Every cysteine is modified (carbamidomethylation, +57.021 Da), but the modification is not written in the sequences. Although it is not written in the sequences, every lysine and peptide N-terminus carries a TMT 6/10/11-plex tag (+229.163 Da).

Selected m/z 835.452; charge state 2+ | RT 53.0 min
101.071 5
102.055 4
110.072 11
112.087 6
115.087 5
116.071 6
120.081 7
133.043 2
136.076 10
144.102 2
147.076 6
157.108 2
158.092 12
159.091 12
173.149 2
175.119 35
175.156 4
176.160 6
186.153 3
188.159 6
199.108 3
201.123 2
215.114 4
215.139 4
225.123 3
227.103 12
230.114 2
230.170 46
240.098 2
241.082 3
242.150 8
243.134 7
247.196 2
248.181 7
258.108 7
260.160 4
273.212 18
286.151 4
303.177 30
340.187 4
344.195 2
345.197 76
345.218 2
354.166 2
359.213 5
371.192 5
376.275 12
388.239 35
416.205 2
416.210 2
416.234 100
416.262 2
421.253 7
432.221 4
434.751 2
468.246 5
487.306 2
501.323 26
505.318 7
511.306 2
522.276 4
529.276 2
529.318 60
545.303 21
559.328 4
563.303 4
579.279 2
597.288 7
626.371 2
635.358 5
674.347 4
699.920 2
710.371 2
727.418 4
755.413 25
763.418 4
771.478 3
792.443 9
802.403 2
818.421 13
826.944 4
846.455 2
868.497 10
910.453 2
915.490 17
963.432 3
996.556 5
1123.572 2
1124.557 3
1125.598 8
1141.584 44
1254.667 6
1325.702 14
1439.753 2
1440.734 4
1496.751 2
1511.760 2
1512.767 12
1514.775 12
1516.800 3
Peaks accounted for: 175.119 y1 +R, 303.177 y3 +AG, 432.221 y4 +E, 545.303 y5 +L, 674.347 y6 +E, 802.403 y7 +Q, 915.490 y8 +L, 1141.584 y10 +PE, 1254.667 y11 +L, 1325.702 y12 +A, 345.197 b1 +D, 416.234 b2 +A, 529.318 b3 +L, 626.371 b4 +P, 755.413 b5 +E, 868.497 b6 +L, 996.556 b7 +Q, 1125.598 b8 +E, 157.108 y1-H2O, 158.092 y1-NH3, 215.114 y2-NH3, 286.151 y3-NH3, 1123.572 y10-H2O, 1124.557 y10-NH3, 511.306 b3-H2O, 388.239 a2, 501.323 a3, 727.418 a5, 826.944 prec-NH3++, 199.108 internal PE-CO, 215.139 internal EL-CO, 225.123 internal EL-H2O, 227.103 internal PE, 230.114 internal QE-CO, 240.098 internal QE-H2O, 242.150 internal LQ, 243.134 internal EL, 258.108 internal QE, 340.187 internal LPE, 371.192 internal ELQ, 468.246 internal PELQ, 597.288 internal PELQE, 710.371 internal PELQEL, 101.071 imm Q, 102.055 imm E, 112.087 imm R-NH3, 230.170 whole tag
Plausible peptides:
1. DALPELQELEAGR (confidence 0.99)
Calculated monoisotopic mass: 1668.8886 Da
Bonds covered: 11 of 12
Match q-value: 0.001
From protein: Ribosome biogenesis protein SLX9 homolog (Slx9, P58468)
Position in protein: 137-149
Species: Mus musculus
Neutral mass: 1668.889 Da

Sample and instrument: Organism(s): Mus musculus. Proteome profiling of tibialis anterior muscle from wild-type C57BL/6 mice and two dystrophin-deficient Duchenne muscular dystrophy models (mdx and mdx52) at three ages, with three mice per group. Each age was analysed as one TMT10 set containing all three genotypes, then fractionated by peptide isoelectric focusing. The proteins had been digested by trypsin. Measured on Q Exactive (HCD).